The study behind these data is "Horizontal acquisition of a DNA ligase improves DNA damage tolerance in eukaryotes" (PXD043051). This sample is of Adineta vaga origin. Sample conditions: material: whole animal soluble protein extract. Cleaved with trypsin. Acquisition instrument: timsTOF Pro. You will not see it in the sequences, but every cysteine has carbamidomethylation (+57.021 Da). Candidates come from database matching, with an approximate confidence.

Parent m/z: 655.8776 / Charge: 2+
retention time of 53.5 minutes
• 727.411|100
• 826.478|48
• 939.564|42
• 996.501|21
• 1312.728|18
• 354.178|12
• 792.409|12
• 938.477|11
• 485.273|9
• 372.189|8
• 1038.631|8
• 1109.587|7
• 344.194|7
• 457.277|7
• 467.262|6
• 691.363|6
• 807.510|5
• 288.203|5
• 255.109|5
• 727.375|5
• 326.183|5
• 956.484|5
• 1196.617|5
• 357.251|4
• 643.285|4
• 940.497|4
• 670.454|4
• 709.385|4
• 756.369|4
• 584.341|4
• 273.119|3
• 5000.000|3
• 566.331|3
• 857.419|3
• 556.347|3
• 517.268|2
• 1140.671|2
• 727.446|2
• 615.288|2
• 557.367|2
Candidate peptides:
  AGGSVIVPINDIR - 0.99
Modifications: none
Chemical formula: C57H99N17O18
Calculated monoisotopic mass: 1309.7354 Da
Error: +4.0 ppm
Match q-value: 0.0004
Precursor neutral mass: 1309.741 Da
Stretches of unproven order: A1-S4, P8-I9, N10-D11, I12-R13
Labelled peaks: 288.203 -> y2; 517.268 -> y4; 727.411 -> y6; 826.478 -> y7; 939.564 -> y8; 1038.631 -> y9; 273.119 -> b4; 372.189 -> b5; 485.273 -> b6; 584.341 -> b7; 255.109 -> b4-H2O; 354.178 -> b5-H2O; 467.262 -> b6-H2O; 566.331 -> b7-H2O; 344.194 -> a5; 457.277 -> a6; 556.347 -> a7